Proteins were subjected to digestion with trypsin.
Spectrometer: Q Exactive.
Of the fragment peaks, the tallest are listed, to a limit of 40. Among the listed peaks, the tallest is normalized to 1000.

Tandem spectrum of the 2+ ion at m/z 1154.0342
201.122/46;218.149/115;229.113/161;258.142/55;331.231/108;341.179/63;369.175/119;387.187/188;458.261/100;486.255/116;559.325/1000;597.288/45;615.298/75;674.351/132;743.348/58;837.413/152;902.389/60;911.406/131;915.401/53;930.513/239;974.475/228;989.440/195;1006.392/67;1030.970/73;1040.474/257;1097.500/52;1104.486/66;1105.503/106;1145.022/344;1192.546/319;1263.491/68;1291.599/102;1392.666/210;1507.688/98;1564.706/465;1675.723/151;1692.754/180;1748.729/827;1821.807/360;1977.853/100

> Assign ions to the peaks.
218.149: y2 +AK | 331.231: y3 +I | 559.325: y5 +PM | 674.351: y6 +D | 837.413: y7 +Y | 974.475: y8 +H | 1105.503: y9 +M | 1192.546: y10 +S | 1291.599: y11 +V | 1392.666: y12 +T | 1507.688: y13 +D | 1564.706: y14 +G | 1692.754: y15 +Q | 1821.807: y16 +E | 911.406: y16++ | 989.440: y18++ +GV | 1104.486: y20++ +ET | 387.187: b4 | 486.255: b5 +V | 615.298: b6 +E | 743.348: b7 +Q | 915.401: b9 +GD | 1748.729: b16 | 1675.723: y15-NH3 | 902.389: y16-H2O++ | 1030.970: y19-H2O++ | 369.175: b4-H2O | 597.288: b6-H2O | 1097.500: b11-H2O | 201.122: a2 | 458.261: a5 | 1145.022: prec-H2O++ | 258.142: internal-TGV

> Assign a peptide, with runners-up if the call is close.
VETGVEQGDTVSMHYDPMIAK (0.99)